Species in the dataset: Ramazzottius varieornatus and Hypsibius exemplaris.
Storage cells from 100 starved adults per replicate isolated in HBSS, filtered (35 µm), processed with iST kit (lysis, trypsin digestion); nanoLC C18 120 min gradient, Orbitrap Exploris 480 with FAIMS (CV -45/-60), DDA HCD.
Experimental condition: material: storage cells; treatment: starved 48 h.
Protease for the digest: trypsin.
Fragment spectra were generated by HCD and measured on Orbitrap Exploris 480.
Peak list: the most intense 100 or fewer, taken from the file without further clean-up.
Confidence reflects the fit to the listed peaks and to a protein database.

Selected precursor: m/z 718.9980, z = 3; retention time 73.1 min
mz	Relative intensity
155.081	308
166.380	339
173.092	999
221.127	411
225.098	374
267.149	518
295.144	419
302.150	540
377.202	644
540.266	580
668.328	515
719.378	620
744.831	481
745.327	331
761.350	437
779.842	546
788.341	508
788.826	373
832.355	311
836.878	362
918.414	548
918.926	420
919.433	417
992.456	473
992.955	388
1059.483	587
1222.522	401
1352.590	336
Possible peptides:
#1 ATFFISHEYNNYQYTEK	very high, 99%
Elemental formula: C100H135N23O31
Calculated monoisotopic mass: 2153.9694 Da
Intensity explained: 63%
Bond coverage: 9 of 16
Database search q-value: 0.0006
Observed mass: 2153.972 Da
Residues whose order the peaks leave open: A1-T2, F4-I5, H7-E8, N10-Y12, T15-K17
Fragment ions: 377.202: y3+; 540.266: y4+; 668.328: y5+; 1059.483: y8+; 1222.522: y9+; 744.831: y11++; 788.341: y12++; 918.414: y14++; 173.092: b2+; 779.842: y12-NH3++; 155.081: b2-H2O+; 302.150: b3-H2O+; 225.098: internal-SH; 267.149: internal-FF-CO; 295.144: internal-FF; 745.327: y11++ isotope